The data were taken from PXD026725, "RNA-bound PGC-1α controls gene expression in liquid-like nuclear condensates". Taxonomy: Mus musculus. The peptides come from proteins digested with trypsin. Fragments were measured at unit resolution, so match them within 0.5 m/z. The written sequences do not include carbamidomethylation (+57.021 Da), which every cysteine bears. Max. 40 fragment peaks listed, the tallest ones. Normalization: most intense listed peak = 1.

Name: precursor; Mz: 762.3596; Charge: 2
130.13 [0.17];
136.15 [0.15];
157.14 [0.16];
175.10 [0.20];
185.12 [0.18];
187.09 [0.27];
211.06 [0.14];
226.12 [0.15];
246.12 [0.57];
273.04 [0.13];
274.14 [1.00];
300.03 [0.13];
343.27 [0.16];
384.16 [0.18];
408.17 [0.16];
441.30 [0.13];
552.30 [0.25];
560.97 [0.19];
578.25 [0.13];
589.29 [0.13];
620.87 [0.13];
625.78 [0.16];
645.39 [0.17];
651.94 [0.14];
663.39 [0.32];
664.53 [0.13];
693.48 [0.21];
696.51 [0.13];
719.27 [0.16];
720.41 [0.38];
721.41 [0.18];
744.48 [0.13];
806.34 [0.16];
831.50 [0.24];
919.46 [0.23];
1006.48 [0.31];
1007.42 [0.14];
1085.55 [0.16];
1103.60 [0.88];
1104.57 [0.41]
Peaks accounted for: 408.17 -> y4+; 663.39 -> y7+; 720.41 -> y8+; 919.46 -> y10+; 1006.48 -> y11+; 1103.60 -> y12+; 552.30 -> y12++; 625.78 -> y13++; 274.14 -> b2+; 130.13 -> y1-NH3+; 645.39 -> y7-H2O+; 831.50 -> y9-NH3+; 1085.55 -> y12-H2O+; 246.12 -> a2+; 664.53 -> y7+ 13C; 721.41 -> y8+ 13C; 1007.42 -> y11+ 13C; 1104.57 -> y12+ 13C
Best hit: SWFPSAQGPSASSSK [0.99]
PTMs: none | Theoretical neutral mass: 1522.7052 Da | Error: -0.4 ppm | Organism: Mus musculus | Order taken from the database: S1-W2, A6-Q7, P9-A11, S12-K15